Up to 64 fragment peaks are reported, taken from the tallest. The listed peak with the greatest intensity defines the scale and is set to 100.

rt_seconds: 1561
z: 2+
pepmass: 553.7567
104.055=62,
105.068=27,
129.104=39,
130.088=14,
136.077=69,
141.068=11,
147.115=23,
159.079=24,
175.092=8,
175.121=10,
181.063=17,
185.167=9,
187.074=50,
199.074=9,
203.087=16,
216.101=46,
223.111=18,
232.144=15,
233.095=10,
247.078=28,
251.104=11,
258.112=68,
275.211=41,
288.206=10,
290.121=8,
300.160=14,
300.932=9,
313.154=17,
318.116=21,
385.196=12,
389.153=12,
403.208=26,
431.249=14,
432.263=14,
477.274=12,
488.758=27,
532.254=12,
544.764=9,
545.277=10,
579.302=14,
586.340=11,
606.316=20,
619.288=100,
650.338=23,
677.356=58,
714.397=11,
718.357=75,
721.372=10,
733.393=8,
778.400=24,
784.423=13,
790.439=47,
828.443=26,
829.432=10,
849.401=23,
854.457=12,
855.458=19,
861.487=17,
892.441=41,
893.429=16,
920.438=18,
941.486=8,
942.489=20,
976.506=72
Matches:
- GEAMVSENGGR: near certain, 99%
Modified residues: none
Monoisotopic mass: 1105.4822 Da
Precursor mass error: +15.0 ppm
Share of listed intensity explained: 33%
Protein: TIGR00266 family protein (RAK27_00865, A0AAW9K1D8)
Residues: 20-30
Species: Carnobacterium maltaromaticum
Identified fragments: 104.055 imm M, 159.079 a2, 175.121 y1, 187.074 b2, 232.144 y2, 258.112 b3, 385.196 y4-H2O, 389.153 b4, 403.208 y4, 532.254 y5, 619.288 y6, 718.357 y7, 849.401 y8, 920.438 y9
Another precursor seems to contribute: SQNGAAM(+15.99)SIGR/2 at m/z 554.27, with 216.101 b2, 432.263 y4, 579.302 y5, 650.338 y6, 721.372 y7, 778.400 y8, 892.441 y9

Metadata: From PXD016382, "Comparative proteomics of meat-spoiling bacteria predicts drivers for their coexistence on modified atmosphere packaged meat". Recorded for this sample: material: bacterial cells; medium: meat simulation medium; time: exponential growth phase. The enzyme used for digestion was trypsin. Precursors were fragmented using HCD; instrument: Q Exactive HF-X.